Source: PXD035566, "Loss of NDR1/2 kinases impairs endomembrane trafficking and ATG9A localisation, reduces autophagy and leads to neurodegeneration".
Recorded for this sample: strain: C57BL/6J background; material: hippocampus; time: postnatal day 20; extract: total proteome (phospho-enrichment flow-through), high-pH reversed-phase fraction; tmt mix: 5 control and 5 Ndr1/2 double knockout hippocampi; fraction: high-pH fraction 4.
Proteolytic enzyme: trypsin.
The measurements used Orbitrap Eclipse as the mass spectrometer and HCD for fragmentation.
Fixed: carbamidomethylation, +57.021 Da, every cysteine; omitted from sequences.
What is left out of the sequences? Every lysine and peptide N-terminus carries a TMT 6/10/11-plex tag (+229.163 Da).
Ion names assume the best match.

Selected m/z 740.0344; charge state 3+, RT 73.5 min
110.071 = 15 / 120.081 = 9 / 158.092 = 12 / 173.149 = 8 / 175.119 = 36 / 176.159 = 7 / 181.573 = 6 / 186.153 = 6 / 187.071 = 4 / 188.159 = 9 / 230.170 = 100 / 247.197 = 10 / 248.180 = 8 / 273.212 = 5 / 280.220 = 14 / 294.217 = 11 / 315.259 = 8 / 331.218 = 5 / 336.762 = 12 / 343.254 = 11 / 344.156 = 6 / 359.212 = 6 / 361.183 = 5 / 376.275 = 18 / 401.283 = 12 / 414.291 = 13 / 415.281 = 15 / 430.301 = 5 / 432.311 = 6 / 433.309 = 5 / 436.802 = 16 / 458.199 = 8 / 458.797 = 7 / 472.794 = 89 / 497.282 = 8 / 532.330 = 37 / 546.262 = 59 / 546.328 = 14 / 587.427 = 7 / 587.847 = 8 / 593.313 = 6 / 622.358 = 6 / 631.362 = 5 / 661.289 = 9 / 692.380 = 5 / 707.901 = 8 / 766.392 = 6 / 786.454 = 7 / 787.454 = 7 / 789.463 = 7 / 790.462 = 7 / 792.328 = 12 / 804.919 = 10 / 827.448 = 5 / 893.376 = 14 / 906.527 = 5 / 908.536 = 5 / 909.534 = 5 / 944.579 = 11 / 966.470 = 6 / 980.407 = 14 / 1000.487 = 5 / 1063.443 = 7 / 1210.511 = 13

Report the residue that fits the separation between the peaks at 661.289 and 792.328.
The gap comes to 131.039. The residue that fits is methionine (M), residue mass 131.040.

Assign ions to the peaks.
175.119 is y1 +R; 361.183 is y3 +GE; 546.262 is y5 +AN; 661.289 is y6 +D; 792.328 is y7 +M; 893.376 is y8 +T; 980.407 is y9 +S; 587.427 is b1 +K; 294.217 is b1++; 415.281 is b3++ +LE; 944.579 is b4 +D; 472.794 is b4++; 546.328 is b5++ +F; 158.092 is y1-NH3; 344.156 is y3-NH3; 458.199 is y4-NH3; 1063.443 is y10-CH4SO; 1210.511 is y11-CH4SO; 187.071 is int DA; 120.081 is immonium F; 230.170 is whole tag

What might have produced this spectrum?
  KLEDFM[Oxidation]STMDANGER (99%)

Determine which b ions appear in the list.
b1, b3, b4 and b5.